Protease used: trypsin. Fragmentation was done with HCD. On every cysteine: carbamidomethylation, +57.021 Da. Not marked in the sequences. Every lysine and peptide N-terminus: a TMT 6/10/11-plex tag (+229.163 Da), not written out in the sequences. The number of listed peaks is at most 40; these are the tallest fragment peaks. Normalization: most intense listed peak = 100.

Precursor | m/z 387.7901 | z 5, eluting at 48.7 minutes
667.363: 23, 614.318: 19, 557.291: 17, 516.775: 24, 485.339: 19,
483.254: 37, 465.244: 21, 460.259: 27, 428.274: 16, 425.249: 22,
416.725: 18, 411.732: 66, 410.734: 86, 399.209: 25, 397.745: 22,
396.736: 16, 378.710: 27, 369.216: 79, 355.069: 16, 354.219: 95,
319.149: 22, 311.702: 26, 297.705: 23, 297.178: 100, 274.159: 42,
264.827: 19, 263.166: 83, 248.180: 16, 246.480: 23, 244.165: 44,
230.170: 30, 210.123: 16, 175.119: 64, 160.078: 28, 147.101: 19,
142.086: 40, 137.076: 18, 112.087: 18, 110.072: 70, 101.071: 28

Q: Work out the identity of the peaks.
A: imm H at 110.072 | imm R-NH3 at 112.087 | y1 at 175.119 | whole tag at 230.170 | b4 3+ at 246.480 | y4 2+ at 263.166 | b3 2+ at 311.702 | y6-H3PO4 2+ at 354.219 | b4 2+ at 369.216 | b5-H3PO4 2+ at 410.734 | y7-H3PO4 2+ at 411.732 | y3 at 428.274 | y8-H3PO4 2+ at 460.259 | b2 at 485.339 | b7-H3PO4 2+ at 516.775

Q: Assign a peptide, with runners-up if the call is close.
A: VRHDT[+79.9663]PDLS[+79.9663]PPRR - 99%

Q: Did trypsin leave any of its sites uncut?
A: The chain stayed uncut after R2 and R12, which makes 2.

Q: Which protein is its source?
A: BUD13 homolog (Bud13, Q8R149), residues 192 to 204.

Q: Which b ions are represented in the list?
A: b2, b3 and b4.